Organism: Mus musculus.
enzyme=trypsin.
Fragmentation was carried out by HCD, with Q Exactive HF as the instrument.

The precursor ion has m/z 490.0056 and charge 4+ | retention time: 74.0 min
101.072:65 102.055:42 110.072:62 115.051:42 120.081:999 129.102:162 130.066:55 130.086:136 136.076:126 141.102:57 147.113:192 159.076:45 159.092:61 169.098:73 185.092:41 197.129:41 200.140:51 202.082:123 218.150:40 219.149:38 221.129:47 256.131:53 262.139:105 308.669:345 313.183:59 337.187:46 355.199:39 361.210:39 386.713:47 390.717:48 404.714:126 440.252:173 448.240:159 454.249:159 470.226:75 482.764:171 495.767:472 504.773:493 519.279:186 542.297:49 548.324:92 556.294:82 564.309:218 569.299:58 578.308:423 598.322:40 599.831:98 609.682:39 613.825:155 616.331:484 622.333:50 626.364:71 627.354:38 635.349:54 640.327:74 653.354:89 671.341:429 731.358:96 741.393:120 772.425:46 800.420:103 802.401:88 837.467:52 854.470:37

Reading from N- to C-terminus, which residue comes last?
Lysine (K)

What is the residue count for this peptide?
It contains 18 residues.

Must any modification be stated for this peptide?
No modification to report.

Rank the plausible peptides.
RSRGFGFVTFADPASVDK
Confidence: very high, 99%

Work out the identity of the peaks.
120.081 imm F | 129.102 y1-H2O+ | 130.086 y1-NH3+ | 141.102 int. PA-CO | 147.113 y1+ | 159.076 int. AS | 169.098 int. PA | 256.131 int. PAS | 262.139 y2+ | 308.669 y6++ | 355.199 int. PASV | 361.210 y3+ | 404.714 b7++ | 448.240 y4+ | 454.249 b8++ | 470.226 int. PASVD | 495.767 b9-H2O++ | 504.773 b9++ | 519.279 y5+ | 569.299 b10-H2O++ | 578.308 b10++ | 598.322 y6-H2O+ | 613.825 b11++ | 616.331 y6+ | 671.341 b12++ | 731.358 y7+ | 802.401 y8+
Likely interfering peptide: GGPRVWFVSNIDGTHIAK/4 at m/z 489.27, with 115.051 b2+ | 218.150 y2+ | 626.364 y6+ | 653.354 b6+ | 741.393 y7+ | 800.420 b7+ | 854.470 y8+